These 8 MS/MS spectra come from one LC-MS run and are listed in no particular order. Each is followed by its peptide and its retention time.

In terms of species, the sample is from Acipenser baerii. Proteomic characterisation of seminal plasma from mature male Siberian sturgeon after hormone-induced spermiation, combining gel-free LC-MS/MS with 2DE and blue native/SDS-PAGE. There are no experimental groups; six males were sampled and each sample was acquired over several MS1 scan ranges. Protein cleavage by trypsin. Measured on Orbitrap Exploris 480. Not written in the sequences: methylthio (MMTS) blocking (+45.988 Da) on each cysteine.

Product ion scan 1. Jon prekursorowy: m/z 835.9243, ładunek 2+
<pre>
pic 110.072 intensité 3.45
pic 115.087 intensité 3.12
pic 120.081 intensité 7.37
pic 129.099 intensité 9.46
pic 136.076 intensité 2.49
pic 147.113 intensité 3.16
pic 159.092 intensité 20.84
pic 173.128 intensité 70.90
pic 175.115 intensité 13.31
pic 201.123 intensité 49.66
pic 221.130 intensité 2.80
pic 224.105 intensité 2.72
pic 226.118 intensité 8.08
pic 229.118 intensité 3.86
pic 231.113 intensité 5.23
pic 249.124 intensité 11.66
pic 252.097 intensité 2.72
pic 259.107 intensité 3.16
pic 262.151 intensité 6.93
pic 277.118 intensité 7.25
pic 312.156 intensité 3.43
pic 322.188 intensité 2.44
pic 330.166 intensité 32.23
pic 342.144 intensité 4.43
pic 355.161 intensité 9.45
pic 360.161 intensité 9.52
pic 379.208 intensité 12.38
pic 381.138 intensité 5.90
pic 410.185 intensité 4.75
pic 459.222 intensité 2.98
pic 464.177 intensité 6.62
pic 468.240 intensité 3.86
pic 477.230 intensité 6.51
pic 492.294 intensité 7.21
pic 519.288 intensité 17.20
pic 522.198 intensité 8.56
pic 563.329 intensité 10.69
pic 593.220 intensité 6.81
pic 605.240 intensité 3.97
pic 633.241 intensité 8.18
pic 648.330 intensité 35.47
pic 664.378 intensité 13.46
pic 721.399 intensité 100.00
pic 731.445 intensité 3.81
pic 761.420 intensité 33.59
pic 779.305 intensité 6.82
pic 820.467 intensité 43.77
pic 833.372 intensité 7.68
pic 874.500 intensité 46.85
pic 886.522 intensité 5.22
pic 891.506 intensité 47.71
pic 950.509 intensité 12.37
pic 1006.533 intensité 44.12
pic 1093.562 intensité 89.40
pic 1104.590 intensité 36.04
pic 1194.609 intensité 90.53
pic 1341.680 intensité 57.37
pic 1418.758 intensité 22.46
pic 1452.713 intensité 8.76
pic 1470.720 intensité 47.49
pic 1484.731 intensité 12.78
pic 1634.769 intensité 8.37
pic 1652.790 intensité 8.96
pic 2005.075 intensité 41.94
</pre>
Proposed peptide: TVEFTSDAVGTALGFR (confidence 0.99)
Assignments: 322.19 [y(2)] | 379.21 [y(3)] | 492.29 [y(4)] | 563.33 [y(5)] | 664.38 [y(6)] | 721.40 [y(7)] | 820.47 [y(8)] | 891.51 [y(9)] | 1006.53 [y(10)] | 1093.56 [y(11)] | 1194.61 [y(12)] | 1341.68 [y(13)] | 1470.72 [y(14)] | 201.12 [b(2)] | 330.17 [b(3)] | 477.23 [b(4)] | 1452.71 [y(14)-H2O] | 312.16 [b(3)-H2O] | 459.22 [b(4)-H2O] | 833.37 [b(8)-H2O] | 173.13 [a(2)] | 221.13 [internal FT-CO] | 229.12 [internal VE] | 231.11 [internal FT-H2O] | 249.12 [internal FT] | 259.11 [internal EF-H2O] | 277.12 [internal EF] | 120.08 [F immonium]
RT (min): 62.0

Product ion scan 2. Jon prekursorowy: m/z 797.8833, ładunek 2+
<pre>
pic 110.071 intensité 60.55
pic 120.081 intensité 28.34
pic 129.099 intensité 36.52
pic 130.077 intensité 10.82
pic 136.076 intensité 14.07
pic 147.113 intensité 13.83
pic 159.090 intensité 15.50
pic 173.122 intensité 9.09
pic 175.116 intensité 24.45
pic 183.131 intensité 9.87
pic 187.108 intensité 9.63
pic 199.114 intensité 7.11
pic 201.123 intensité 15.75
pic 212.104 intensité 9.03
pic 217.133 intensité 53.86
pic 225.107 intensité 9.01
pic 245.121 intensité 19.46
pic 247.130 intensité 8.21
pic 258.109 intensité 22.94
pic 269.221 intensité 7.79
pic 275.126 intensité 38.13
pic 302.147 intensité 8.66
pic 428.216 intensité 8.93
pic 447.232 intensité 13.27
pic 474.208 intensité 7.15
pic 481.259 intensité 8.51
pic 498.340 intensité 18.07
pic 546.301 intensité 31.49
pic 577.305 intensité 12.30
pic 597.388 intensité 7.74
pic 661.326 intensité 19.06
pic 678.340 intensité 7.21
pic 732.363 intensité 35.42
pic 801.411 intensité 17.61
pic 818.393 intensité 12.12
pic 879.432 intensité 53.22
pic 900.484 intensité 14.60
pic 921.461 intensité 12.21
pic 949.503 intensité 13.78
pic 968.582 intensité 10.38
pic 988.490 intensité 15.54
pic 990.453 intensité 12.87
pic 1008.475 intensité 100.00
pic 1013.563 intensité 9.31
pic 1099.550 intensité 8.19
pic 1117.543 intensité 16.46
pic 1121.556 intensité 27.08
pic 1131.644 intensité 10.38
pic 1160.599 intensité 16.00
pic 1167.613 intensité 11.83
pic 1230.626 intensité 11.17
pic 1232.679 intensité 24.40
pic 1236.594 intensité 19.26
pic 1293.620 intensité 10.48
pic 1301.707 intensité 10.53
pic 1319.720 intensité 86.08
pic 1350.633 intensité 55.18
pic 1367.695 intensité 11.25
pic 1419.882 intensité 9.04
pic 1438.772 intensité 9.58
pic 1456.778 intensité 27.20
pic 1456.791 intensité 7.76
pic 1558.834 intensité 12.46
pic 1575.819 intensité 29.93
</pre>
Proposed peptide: MLGGN(deam)IEFADVGSQR (confidence 0.99)
Assignments: 175.12 [y(1)] | 447.23 [y(4)] | 546.30 [y(5)] | 661.33 [y(6)] | 732.36 [y(7)] | 879.43 [y(8)] | 1008.48 [y(9)] | 1121.56 [y(10)] | 1236.59 [y(11)] | 1293.62 [y(12)] | 1350.63 [y(13)] | 302.15 [b(3)] | 474.21 [b(5)] | 990.45 [y(9)-H2O] | 217.13 [a(2)] | 120.08 [F immonium]
RT (min): 49.9

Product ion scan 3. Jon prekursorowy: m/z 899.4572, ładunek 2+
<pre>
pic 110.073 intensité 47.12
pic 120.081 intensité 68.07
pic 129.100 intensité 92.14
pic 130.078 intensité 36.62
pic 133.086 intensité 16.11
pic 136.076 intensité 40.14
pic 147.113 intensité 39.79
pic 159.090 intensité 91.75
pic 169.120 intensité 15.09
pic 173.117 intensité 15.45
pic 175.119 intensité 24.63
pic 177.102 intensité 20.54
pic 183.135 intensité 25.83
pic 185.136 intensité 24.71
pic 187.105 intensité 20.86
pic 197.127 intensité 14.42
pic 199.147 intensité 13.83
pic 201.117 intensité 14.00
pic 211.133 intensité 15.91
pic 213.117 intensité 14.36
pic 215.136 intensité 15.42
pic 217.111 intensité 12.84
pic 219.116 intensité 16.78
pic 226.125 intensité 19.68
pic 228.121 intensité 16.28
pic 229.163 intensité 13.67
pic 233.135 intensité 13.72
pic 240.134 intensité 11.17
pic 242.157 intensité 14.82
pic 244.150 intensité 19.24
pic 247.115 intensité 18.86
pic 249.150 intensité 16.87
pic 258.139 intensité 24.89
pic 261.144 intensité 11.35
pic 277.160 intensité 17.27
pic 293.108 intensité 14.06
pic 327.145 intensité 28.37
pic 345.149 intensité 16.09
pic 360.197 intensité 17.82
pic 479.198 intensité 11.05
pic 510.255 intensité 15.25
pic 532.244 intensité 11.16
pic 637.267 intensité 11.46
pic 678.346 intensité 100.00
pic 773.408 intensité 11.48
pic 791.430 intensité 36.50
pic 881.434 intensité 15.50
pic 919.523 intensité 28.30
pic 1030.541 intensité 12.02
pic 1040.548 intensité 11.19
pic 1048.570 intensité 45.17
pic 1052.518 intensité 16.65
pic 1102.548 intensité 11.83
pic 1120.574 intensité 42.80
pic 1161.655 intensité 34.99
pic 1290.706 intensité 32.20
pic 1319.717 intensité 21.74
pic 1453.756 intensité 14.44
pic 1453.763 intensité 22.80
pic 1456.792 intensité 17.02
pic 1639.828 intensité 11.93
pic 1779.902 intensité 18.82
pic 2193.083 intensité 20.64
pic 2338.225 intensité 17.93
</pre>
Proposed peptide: GTWYEIEKLPASFEK (confidence 0.99)
Assignments: 147.11 [y(1)] | 510.26 [y(4)] | 678.35 [y(6)] | 791.43 [y(7)] | 919.52 [y(8)] | 1048.57 [y(9)] | 1161.66 [y(10)] | 1290.71 [y(11)] | 1453.76 [y(12)] | 1639.83 [y(13)] | 637.27 [b(5)] | 1120.57 [b(9)] | 773.41 [y(7)-H2O] | 1030.54 [y(9)-H2O] | 327.15 [b(3)-H2O] | 1102.55 [b(9)-H2O] | 532.24 [internal PASFE] | 120.08 [F immonium] | 136.08 [Y immonium] | 159.09 [W immonium]
RT (min): 67.5

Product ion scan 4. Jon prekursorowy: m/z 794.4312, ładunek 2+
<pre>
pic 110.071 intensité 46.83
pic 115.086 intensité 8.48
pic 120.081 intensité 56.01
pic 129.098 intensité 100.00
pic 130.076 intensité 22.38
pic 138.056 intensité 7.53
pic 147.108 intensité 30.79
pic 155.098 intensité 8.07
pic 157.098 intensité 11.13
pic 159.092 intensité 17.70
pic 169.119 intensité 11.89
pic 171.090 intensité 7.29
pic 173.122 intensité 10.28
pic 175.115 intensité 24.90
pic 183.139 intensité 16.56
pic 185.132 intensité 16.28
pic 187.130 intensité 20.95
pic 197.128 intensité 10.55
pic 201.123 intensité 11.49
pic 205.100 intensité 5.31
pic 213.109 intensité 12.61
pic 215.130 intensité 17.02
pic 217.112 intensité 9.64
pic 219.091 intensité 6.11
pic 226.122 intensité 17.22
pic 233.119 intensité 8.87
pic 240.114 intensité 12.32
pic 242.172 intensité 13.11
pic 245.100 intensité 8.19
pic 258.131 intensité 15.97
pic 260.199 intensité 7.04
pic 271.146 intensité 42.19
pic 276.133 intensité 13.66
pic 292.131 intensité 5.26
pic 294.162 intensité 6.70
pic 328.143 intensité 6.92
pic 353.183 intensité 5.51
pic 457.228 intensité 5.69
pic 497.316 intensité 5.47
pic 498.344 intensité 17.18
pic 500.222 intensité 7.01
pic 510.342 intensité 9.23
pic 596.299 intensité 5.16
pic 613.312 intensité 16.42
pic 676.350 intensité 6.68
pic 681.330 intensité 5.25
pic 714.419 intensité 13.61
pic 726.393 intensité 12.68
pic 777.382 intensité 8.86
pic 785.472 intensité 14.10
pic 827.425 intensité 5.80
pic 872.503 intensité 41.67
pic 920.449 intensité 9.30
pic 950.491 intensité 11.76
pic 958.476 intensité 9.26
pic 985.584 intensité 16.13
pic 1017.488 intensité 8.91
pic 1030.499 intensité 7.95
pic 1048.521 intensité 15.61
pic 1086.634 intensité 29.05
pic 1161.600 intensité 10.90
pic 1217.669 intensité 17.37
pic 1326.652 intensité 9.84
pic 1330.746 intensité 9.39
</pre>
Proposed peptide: EQLMTISAGFHLLK (confidence 0.99)
Assignments: 260.20 [y(2)] | 510.34 [y(4)] | 714.42 [y(6)] | 785.47 [y(7)] | 872.50 [y(8)] | 985.58 [y(9)] | 1086.63 [y(10)] | 1217.67 [y(11)] | 1330.75 [y(12)] | 353.18 [b(3)-H2O] | 276.13 [internal AGF] | 110.07 [H immonium] | 120.08 [F immonium]
RT (min): 67.5

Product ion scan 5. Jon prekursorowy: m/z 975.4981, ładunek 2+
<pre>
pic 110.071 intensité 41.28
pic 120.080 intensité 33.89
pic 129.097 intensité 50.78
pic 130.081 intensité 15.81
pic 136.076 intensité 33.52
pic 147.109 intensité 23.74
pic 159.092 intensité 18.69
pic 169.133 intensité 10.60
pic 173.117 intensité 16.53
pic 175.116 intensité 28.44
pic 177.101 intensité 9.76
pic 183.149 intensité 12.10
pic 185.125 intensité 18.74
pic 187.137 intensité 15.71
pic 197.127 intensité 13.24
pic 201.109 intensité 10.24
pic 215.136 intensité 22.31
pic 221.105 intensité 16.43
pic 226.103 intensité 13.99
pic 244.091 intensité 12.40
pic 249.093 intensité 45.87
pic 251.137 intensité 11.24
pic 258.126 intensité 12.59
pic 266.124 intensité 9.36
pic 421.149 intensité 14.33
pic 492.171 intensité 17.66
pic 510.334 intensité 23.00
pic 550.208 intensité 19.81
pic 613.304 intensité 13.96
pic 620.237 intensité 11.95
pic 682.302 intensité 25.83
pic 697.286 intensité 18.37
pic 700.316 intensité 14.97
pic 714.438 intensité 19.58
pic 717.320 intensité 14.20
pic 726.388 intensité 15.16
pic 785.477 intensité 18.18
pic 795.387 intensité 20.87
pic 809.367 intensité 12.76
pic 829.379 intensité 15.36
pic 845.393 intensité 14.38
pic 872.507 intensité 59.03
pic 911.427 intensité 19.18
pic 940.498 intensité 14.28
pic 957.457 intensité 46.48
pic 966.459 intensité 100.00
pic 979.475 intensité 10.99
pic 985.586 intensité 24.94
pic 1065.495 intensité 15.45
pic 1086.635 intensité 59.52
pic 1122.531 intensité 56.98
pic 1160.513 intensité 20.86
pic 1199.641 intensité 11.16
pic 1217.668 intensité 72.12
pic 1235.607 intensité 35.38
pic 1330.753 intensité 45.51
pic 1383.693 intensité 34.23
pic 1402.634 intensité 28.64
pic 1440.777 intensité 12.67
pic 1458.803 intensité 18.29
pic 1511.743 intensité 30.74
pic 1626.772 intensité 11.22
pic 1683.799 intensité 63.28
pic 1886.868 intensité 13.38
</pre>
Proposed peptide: M(ox)TNEQLMTISAGFHLLK (confidence 0.99)
Assignments: 510.33 [y(4)] | 714.44 [y(6)] | 785.48 [y(7)] | 872.51 [y(8)] | 985.59 [y(9)] | 1086.64 [y(10)] | 1217.67 [y(11)] | 1330.75 [y(12)] | 1458.80 [y(13)] | 249.09 [b(2)] | 492.17 [b(4)] | 620.24 [b(5)] | 1199.64 [y(11)-H2O] | 1440.78 [y(13)-H2O] | 110.07 [H immonium] | 120.08 [F immonium]
RT (min): 62.8

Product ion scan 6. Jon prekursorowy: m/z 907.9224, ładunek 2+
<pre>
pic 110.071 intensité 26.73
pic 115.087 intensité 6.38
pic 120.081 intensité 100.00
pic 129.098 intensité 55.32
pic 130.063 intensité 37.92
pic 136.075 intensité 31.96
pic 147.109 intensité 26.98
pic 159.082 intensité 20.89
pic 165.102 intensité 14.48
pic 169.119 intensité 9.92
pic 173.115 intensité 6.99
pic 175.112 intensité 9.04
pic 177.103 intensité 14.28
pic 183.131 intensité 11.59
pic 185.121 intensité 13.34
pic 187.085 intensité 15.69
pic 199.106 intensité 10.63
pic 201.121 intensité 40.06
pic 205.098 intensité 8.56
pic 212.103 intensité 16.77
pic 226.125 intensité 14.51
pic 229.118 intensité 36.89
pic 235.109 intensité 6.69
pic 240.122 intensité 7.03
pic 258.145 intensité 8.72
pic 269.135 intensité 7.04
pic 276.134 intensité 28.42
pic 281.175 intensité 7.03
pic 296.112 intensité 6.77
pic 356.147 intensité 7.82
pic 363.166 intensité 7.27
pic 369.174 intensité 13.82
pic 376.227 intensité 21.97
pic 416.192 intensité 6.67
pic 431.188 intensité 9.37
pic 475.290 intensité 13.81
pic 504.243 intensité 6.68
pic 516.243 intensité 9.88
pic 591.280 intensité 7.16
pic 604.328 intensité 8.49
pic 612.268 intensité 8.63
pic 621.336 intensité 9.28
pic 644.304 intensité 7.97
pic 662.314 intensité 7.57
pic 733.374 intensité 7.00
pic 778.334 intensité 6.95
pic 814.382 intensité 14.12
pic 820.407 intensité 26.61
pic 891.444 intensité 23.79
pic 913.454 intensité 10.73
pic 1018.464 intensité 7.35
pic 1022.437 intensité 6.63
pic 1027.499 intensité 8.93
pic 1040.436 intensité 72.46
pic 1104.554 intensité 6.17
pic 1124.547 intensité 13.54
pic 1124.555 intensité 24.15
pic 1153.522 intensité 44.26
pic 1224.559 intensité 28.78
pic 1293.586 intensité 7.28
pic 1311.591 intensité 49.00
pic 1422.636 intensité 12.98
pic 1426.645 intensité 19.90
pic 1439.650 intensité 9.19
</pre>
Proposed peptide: DLFQSAICASEEVTQK (confidence 0.99)
Assignments: 475.29 [y(4)] | 604.33 [y(5)] | 733.37 [y(6)] | 820.41 [y(7)] | 891.44 [y(8)] | 1040.44 [y(9)] | 1153.52 [y(10)] | 1224.56 [y(11)] | 1311.59 [y(12)] | 1439.65 [y(13)] | 229.12 [b(2)] | 504.24 [b(4)] | 591.28 [b(5)] | 662.31 [b(6)] | 258.15 [y(2)-NH3] | 1022.44 [y(9)-H2O] | 1293.59 [y(12)-H2O] | 1422.64 [y(13)-NH3] | 644.30 [b(6)-H2O] | 201.12 [a(2)] | 276.13 [internal FQ] | 363.17 [internal FQS] | 120.08 [F immonium]
RT (min): 77.8

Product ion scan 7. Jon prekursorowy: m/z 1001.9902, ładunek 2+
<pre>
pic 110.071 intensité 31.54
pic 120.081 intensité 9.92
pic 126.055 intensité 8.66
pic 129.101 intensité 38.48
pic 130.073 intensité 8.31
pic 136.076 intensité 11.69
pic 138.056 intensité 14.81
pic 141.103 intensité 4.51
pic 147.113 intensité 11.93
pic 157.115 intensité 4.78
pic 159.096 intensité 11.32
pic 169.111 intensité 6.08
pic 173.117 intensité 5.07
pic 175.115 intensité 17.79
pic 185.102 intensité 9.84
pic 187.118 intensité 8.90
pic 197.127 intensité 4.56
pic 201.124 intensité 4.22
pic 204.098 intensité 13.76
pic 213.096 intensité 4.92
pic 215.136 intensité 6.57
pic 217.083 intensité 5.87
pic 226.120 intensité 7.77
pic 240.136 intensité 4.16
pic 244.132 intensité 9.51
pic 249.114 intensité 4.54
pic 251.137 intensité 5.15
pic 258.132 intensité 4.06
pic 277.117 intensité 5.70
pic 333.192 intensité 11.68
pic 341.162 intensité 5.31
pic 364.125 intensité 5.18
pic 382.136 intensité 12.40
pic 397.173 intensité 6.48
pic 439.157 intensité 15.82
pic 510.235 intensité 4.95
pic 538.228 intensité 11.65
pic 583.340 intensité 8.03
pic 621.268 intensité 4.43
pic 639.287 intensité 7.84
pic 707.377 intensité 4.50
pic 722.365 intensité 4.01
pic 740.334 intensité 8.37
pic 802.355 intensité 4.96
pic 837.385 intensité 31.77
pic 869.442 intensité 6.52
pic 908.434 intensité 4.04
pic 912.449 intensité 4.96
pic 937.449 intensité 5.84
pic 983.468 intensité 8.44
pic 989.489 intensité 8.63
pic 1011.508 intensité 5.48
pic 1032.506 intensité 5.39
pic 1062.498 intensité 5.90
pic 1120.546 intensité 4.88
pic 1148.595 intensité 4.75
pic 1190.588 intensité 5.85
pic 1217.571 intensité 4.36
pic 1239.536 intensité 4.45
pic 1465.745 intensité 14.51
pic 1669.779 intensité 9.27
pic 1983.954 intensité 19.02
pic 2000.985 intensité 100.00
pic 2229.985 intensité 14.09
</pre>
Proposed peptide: DEHGVTYFIKDDHLWK (confidence 0.99)
Assignments: 147.11 [y(1)] | 333.19 [y(2)] | 583.34 [y(4)] | 1465.75 [y(11)] | 382.14 [b(3)] | 439.16 [b(4)] | 538.23 [b(5)] | 1062.50 [b(9)] | 1190.59 [b(10)] | 129.10 [y(1)-H2O] | 364.13 [b(3)-H2O] | 621.27 [b(6)-H2O] | 217.08 [a(2)] | 510.24 [a(5)] | 110.07 [H immonium] | 120.08 [F immonium] | 136.08 [Y immonium]
RT (min): 42.5

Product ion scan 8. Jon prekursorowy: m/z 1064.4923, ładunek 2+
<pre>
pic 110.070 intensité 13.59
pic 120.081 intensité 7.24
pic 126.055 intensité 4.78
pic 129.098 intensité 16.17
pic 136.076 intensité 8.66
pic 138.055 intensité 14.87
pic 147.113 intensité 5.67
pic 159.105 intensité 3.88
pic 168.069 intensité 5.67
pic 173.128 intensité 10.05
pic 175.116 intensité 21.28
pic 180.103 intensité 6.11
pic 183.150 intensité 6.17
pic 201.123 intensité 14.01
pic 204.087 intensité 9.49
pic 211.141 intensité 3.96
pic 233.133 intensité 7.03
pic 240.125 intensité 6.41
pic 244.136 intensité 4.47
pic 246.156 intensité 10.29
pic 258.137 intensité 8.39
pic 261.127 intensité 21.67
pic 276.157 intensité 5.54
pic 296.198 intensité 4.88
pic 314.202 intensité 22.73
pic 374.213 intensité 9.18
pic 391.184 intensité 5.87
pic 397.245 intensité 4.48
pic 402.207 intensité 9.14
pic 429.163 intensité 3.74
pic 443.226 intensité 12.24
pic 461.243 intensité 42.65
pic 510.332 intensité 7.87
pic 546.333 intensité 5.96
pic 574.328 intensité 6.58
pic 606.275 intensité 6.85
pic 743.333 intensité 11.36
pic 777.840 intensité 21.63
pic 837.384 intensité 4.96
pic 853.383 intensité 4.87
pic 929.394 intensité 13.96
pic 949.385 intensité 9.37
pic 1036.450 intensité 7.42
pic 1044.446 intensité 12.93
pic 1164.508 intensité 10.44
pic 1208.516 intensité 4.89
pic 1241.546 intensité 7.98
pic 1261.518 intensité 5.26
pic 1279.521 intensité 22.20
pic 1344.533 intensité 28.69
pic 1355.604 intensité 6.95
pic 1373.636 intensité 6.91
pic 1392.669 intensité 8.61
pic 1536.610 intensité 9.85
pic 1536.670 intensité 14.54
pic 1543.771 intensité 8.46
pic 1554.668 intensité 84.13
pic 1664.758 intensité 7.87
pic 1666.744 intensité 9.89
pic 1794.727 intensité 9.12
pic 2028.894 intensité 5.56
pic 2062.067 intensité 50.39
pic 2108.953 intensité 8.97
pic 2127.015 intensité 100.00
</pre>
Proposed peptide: SIIM(ox)LPIGGADDGEHSQN(deam)EK (confidence 0.90); SIIM(ox)LPIGGADDGEHSQ(deam)NEK (confidence 0.05)
Assignments, assuming the first: 147.11 [y(1)] | 276.16 [y(2)] | 391.18 [y(3)] | 606.28 [y(5)] | 743.33 [y(6)] | 929.39 [y(8)] | 1344.53 [y(13)] | 1554.67 [y(15)] | 777.84 [y(15)^2+] | 201.12 [b(2)] | 461.24 [b(4)] | 574.33 [b(5)] | 1536.67 [y(15)-H2O] | 296.20 [b(3)-H2O] | 397.25 [b(4)-CH4SO] | 510.33 [b(5)-CH4SO] | 173.13 [a(2)] | 546.33 [a(5)] | 374.21 [internal IIM(ox)] | 110.07 [H immonium]
RT (min): 44.3